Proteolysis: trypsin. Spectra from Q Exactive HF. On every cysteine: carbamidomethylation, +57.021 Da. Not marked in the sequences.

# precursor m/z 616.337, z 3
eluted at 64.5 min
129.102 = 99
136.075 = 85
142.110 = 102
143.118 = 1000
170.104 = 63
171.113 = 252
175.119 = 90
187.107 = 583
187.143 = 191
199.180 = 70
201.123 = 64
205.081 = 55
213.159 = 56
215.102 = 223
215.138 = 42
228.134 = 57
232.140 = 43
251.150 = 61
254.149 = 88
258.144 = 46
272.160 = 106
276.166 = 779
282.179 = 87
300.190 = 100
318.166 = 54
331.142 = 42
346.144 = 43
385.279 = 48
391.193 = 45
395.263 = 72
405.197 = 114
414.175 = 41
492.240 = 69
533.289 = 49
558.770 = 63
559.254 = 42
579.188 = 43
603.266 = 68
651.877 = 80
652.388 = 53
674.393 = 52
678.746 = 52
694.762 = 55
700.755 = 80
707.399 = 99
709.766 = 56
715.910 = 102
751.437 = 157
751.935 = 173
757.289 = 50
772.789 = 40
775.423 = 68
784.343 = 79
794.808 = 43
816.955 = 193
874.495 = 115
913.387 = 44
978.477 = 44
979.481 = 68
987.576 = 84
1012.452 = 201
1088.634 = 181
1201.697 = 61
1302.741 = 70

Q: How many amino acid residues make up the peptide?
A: 16 residues long.

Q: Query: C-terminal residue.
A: The residue is lysine (K).

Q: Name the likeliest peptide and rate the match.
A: DVMAQTITIVNKKEEK [99%]

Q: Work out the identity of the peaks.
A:
| m/z | ion |
|---|---|
| 405.197 | y3 +EEK |
| 533.289 | y4 +K |
| 775.423 | y6 +NK |
| 874.495 | y7 +V |
| 987.576 | y8 +I |
| 1088.634 | y9 +T |
| 1201.697 | y10 +I |
| 1302.741 | y11 +T |
| 651.877 | y11^2 |
| 715.910 | y12^2 +Q |
| 751.437 | y13^2 +A |
| 816.955 | y14^2 +M |
| 215.102 | b2 +DV |
| 346.144 | b3 +M |
| 129.102 | y1-H2O |
| 258.144 | y2-H2O |
| 707.399 | y12-NH3^2 |
| 187.107 | a2 |
| 331.142 | internal MAQ |
| 751.935 | y13^2 M+1 |

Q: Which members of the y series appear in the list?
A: y3, y4, y6, y7, y8, y9, y10, y11, y12, y13 and y14.

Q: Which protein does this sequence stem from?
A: HTH cro/C1-type domain-containing protein (BATR1942_06255, A0ABM5LWZ9), residues 288 to 303.